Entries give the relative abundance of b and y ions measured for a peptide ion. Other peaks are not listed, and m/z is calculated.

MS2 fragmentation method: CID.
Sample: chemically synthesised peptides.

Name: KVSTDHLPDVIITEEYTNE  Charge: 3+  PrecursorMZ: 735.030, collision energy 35
228.171 = 1 (b2+), 262.103 = 5 (y2+), 266.142 = 1 (b5++), 315.203 = 1 (b3+), 334.672 = 1 (b6++)
363.151 = 6 (y3+), 391.214 = 5 (b7++), 416.250 = 1 (b4+), 526.214 = 8 (y4+), 531.277 = 1 (b5+)
546.788 = 12 (b10++), 603.330 = 35 (b11++), 655.257 = 8 (y5+), 659.872 = 58 (b12++), 668.336 = 3 (b6+)
710.396 = 12 (b13++), 774.917 = 28 (b14++), 781.420 = 6 (b7+), 784.300 = 7 (y6+), 839.438 = 62 (b15++)
878.473 = 1 (b8+), 885.347 = 23 (y7+), 894.420 = 3 (y15++), 920.970 = 80 (b16++), 944.944 = 2 (y16++)
971.494 = 100 (b17++), 988.460 = 3 (y17++), 993.500 = 2 (b9+), 998.431 = 14 (y8+), 1028.515 = 79 (b18++)
1037.994 = 29 (y18++), 1092.568 = 2 (b10+), 1111.515 = 4 (y9+), 1205.652 = 1 (b11+), 1210.584 = 2 (y10+)
1318.737 = 1 (b12+), 1325.611 = 1 (y11+), 1419.784 = 1 (b13+), 1422.663 = 1 (y12+), 1672.807 = 1 (y14+)

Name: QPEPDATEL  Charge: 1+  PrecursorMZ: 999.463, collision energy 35
355.161 = 1 (b3+), 362.192 = 2 (y3+), 433.229 = 1 (y4+), 452.214 = 2 (b4+), 548.256 = 1 (y5+)
567.241 = 2 (b5+), 638.278 = 4 (b6+), 645.309 = 100 (y6+), 739.326 = 10 (b7+), 774.352 = 9 (y7+)
868.368 = 34 (b8+), 871.404 = 4 (y8+)

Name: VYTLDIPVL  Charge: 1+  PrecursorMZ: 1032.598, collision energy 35
328.223 = 4 (y3+), 364.187 = 1 (b3+), 441.307 = 5 (y4+), 477.271 = 2 (b4+), 556.334 = 9 (y5+)
592.298 = 15 (b5+), 669.418 = 6 (y6+), 705.382 = 100 (b6+), 770.466 = 8 (y7+), 802.435 = 2 (b7+)
901.503 = 17 (b8+), 933.529 = 1 (y8+)

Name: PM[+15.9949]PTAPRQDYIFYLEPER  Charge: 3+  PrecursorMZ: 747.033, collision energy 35
245.095 = 6 (b2+), 304.162 = 1 (y2+), 322.174 = 1 (y5++), 342.148 = 1 (b3+), 384.197 = 1 (b7++)
401.214 = 2 (y3+), 443.196 = 1 (b4+), 448.226 = 1 (b8++), 477.240 = 1 (y7++), 505.740 = 3 (b9++)
514.233 = 1 (b5+), 530.257 = 2 (y4+), 587.271 = 1 (b10++), 615.314 = 1 (y9++), 643.341 = 4 (y5+)
643.814 = 4 (b11++), 717.348 = 4 (b12++), 767.387 = 1 (b7+), 798.879 = 1 (b13++), 806.404 = 3 (y6+)
855.421 = 1 (b14++), 863.433 = 3 (y13++), 895.445 = 1 (b8+), 898.952 = 2 (y14++), 919.943 = 3 (b15++)
953.473 = 3 (y7+), 968.469 = 1 (b16++), 998.002 = 100 (y16++), 1010.472 = 1 (b9+), 1032.990 = 1 (b17++)
1066.557 = 1 (y8+), 1071.520 = 1 (y17++), 1173.536 = 1 (b10+), 1229.620 = 2 (y9+), 1286.620 = 1 (b11+)
1344.647 = 1 (y10+), 1433.688 = 1 (b12+), 1472.706 = 1 (y11+), 1596.752 = 1 (b13+)

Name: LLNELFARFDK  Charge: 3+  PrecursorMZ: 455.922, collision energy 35
147.113 = 2 (y1+), 205.108 = 1 (y3++), 227.175 = 40 (b2+), 262.140 = 1 (y2+), 283.158 = 1 (y4++)
318.677 = 2 (y5++), 341.218 = 3 (b3+), 392.211 = 7 (y6++), 409.208 = 1 (y3+), 448.753 = 12 (y7++)
470.261 = 2 (b4+), 479.279 = 1 (b8++), 513.274 = 14 (y8++), 552.814 = 2 (b9++), 565.309 = 1 (y4+)
583.345 = 2 (b5+), 610.327 = 6 (b10++), 626.838 = 100 (y10++), 636.346 = 2 (y5+), 730.413 = 1 (b6+)
783.415 = 3 (y6+), 801.451 = 1 (b7+), 896.499 = 2 (y7+), 957.552 = 1 (b8+), 1025.542 = 1 (y8+)

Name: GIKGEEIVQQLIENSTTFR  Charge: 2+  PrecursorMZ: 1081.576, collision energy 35
322.187 = 4 (y2+), 356.229 = 1 (b4+), 423.235 = 9 (y3+), 485.272 = 7 (b5+), 524.283 = 12 (y4+)
598.338 = 2 (b11++), 611.315 = 28 (y5+), 614.314 = 12 (b6+), 668.846 = 2 (y11++), 718.381 = 1 (y12++)
725.358 = 63 (y6+), 727.398 = 31 (b7+), 776.422 = 1 (b14++), 826.467 = 42 (b8+), 839.444 = 2 (y14++)
854.400 = 100 (y7+), 870.462 = 1 (b16++), 903.965 = 2 (y15++), 932.476 = 2 (y16++), 954.525 = 29 (b9+)
967.484 = 78 (y8+), 994.520 = 1 (b18++), 996.523 = 65 (y17++), 1080.568 = 1 (y9+), 1082.584 = 1 (b10+)
1195.668 = 41 (b11+), 1208.627 = 53 (y10+), 1308.752 = 55 (b12+), 1336.686 = 89 (y11+), 1435.754 = 70 (y12+)
1437.795 = 44 (b13+), 1548.838 = 24 (y13+), 1551.838 = 13 (b14+), 1638.870 = 9 (b15+), 1677.881 = 17 (y14+)
1739.917 = 4 (b16+), 1806.923 = 4 (y15+), 1840.965 = 4 (b17+), 1863.945 = 20 (y16+), 1988.033 = 7 (b18+)
1992.040 = 1 (y17+)